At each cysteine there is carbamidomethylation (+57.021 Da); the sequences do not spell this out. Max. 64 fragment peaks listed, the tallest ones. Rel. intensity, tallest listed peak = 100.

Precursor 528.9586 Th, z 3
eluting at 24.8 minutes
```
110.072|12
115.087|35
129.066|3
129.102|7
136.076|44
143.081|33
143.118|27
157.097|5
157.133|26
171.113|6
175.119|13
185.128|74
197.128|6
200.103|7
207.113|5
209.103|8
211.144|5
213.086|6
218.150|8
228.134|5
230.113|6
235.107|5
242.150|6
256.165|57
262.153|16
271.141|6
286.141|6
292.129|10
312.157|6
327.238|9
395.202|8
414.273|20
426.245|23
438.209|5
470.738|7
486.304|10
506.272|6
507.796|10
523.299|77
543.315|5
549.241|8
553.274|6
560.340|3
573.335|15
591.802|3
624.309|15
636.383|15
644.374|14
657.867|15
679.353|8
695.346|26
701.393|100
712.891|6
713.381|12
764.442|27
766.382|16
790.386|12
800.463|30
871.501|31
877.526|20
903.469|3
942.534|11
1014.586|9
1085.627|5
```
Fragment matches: {"175.12": "y1+", "426.25": "y4+", "523.30": "y5+", "262.15": "y5++", "636.38": "y6+", "764.44": "y7+", "877.53": "y8+", "1014.59": "y9+", "507.80": "y9++", "1085.63": "y10+", "543.32": "y10++", "657.87": "y12++", "143.08": "b2+", "271.14": "b3+", "506.27": "y5-NH3+", "712.89": "y13-H2O++", "713.38": "y13-NH3++", "553.27": "b6-H2O+", "115.09": "a2+", "438.21": "int TQAH", "110.07": "imm. H"}
Possible identities:
- AAQTQAHIQIPPGPR, high, 99%
PTMs: none; Bonds covered: 10 of 14; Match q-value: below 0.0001; Protein: Energy-dependent translational throttle protein EttA (ettA, A0A0H3CA59); Species: Caulobacter vibrioides; Neutral mass: 1583.854 Da

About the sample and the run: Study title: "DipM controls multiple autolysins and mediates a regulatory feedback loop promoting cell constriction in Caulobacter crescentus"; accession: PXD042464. The sample is from Caulobacter vibrioides. The enzyme used for digestion was trypsin. Setup: Q Exactive Plus, HCD.